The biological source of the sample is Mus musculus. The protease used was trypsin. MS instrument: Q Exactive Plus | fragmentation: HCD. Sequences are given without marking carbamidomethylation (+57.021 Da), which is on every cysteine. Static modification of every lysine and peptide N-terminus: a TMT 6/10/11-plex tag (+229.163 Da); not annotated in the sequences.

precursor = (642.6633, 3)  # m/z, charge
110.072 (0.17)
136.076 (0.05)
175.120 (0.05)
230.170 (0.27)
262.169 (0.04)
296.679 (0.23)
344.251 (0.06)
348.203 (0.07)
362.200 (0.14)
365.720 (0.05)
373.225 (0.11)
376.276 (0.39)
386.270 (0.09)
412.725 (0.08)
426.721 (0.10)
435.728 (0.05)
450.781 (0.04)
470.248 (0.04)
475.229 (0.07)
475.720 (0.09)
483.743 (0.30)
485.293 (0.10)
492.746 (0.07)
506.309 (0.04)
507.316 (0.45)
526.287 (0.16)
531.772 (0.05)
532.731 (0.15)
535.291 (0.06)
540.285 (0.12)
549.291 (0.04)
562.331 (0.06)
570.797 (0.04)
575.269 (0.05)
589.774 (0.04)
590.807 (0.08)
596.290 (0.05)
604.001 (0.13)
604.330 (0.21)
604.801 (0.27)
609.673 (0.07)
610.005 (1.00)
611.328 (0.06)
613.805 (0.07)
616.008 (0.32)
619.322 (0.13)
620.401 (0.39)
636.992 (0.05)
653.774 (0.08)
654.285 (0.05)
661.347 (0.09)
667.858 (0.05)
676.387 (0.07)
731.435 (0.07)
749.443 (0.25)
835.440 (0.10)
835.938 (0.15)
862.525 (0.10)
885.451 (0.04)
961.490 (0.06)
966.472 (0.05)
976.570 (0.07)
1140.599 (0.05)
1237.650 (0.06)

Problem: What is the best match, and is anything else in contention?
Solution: RHS[Phospho]MENLELMK
Reliability: almost certain

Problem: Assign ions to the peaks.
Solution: y1 (376.276), y2 (507.316), y3 (620.401), y4 (749.443), y5 (862.525), y6 (976.570), b1 (386.270), b2^2 (262.169), b6^2 (532.731), y4-H2O (731.435), b3-H3PO4^2 (296.679), b4-H3PO4^2 (362.200), b5-H3PO4^2 (426.721), b6-H3PO4 (966.472), b6-H3PO4^2 (483.743), b7-H3PO4^2 (540.285), b8-H3PO4^2 (604.801), b9-H3PO4^2 (661.347), p-H3PO4^3 (610.005), p-NH3^3 (636.992), imm(H) (110.072), whole tag (230.170)

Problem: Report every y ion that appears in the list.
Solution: y1, y2, y3, y4, y5 and y6.

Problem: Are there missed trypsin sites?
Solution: Missed cleavage count: 1; located after R1.